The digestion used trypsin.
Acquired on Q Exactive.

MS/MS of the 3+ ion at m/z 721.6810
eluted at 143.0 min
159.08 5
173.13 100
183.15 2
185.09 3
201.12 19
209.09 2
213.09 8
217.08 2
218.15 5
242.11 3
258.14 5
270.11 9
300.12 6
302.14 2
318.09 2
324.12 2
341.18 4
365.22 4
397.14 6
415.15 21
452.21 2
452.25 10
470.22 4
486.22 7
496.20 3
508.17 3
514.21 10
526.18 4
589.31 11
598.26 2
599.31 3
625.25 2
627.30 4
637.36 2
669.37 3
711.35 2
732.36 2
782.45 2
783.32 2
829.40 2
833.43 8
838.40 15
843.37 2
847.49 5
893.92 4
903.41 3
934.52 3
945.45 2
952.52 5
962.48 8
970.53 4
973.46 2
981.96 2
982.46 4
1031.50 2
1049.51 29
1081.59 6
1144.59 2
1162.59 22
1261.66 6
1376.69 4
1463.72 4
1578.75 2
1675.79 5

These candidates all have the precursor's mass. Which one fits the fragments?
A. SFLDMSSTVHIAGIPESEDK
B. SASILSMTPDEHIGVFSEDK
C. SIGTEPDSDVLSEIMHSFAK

The answer is SIGTEPDSDVLSEIMHSFAK, option C.

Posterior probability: 99%
Fragment matches:
- a2, 173.13
- y9, 1049.51
- y10, 1162.59
- int PDSD, 415.15
- b2, 201.12
- y15^2+, 838.40
- y5, 589.31
- int PDSDV, 514.21
- y4, 452.25
- y7, 833.43
- y8, 962.48
- int PD, 213.09
- int PDS, 300.12
- y11, 1261.66
- y2, 218.15
- int GT, 159.08
- y15, 1675.79
- b3, 258.14
- y3, 365.22
- y13, 1463.72
- y16-H2O^2+, 893.92
- y12, 1376.69
- b4-H2O, 341.18
- b5-H2O, 470.22
- y18^2+ isotope, 982.46
- int PDSDVL, 627.30
- int PD-CO, 185.09
- y18^2+, 981.96
- y14, 1578.75
- y15-H2O^2+, 829.40
- y9-H2O, 1031.50
- int SDV, 302.14
- y13^2+, 732.36
- y10-H2O, 1144.59
- int SE, 217.08
- y8-NH3, 945.45
- int DSD, 318.09